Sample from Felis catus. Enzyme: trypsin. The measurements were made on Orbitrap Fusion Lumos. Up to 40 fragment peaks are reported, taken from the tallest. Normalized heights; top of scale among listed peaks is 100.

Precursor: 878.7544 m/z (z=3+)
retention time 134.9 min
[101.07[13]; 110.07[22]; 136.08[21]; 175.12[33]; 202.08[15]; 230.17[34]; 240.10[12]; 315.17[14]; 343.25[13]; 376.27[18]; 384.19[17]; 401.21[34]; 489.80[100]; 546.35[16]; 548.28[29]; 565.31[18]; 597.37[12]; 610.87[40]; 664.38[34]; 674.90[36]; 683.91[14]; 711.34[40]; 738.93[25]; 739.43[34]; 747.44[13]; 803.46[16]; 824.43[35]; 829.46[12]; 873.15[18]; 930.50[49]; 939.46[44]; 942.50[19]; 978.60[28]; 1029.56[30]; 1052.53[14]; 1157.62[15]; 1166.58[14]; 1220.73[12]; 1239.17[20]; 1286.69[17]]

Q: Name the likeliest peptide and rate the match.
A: SNLLHVPYGDGEGENLDIYFPER
Probability: 99%

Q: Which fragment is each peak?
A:
110.07,Imm-H
136.08,Imm-Y
175.12,y(1)
202.08,b(2)
315.17,b(3)
384.19,y(3)-NH3
401.21,y(3)
548.28,y(4)
565.31,b(5)
664.38,b(6)
711.34,y(5)
824.43,y(6)
939.46,y(7)
1052.53,y(8)
1166.58,y(9)

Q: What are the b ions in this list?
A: b2, b3, b5 and b6.

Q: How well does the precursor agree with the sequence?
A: From the calculated m/z, 878.7539, an error of +0.6 ppm follows.

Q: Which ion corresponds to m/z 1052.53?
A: m/z: 1052.53 | Ion: y(8) | Description: the last 8 residues (LDIYFPER), charge 1+

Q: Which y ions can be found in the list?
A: y1, y3, y4, y5, y6, y7, y8 and y9.